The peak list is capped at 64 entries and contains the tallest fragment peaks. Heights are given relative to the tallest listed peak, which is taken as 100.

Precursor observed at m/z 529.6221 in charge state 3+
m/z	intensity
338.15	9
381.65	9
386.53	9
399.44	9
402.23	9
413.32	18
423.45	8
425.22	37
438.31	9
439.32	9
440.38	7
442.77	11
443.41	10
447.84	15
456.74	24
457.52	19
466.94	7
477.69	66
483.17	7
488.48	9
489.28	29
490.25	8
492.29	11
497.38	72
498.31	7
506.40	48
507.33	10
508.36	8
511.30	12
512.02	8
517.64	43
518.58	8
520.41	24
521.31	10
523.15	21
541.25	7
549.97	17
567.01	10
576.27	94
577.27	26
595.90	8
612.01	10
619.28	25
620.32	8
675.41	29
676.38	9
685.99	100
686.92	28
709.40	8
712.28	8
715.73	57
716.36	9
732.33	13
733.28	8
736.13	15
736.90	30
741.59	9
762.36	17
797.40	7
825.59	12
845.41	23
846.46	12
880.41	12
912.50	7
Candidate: GLIHYQLSVSSSPAK 90%
PTMs: none | Molecular formula: C71H115N19O22 | Monoisotopic mass: 1585.8464 Da | Precursor error: -1.2 ppm | Intensity explained: 37% | Backbone bonds with an ion: 6 of 14 | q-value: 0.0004 | Protein match: Germin-like protein (KP509_15G000200, A0A8T2T4Q7) | Protein positions: 162-176 | Observed mass: 1585.844 Da | Order not shown by the fragments: G1-Q6, S12-K15
Fragment annotation:
y_7++	338.15
y_8++	381.65
y_4	402.23
b_7++	413.32
y_9++	438.31
b_8++	456.74
y_5	489.28
y_5 13C	490.25
b_9-H2O++	497.38
b_9++	506.40
b_10++	549.97
y_6	576.27
y_6 13C	577.27
y_7	675.41
y_7 13C	676.38
b_6	712.28
y_8	762.36
b_7	825.59
b_8	912.50

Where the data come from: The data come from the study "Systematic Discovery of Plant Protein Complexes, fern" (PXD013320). Origin (species): Ceratopteris richardii. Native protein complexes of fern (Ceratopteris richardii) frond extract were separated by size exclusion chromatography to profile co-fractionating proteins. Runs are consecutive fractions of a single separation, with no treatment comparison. The sample: run type: fraction series; material: frond extract; extract: native extract, size exclusion chromatography. Digestion was done with trypsin. The peptides were measured on Orbitrap Fusion. Fragments were measured at unit resolution, so match them within 0.5 m/z.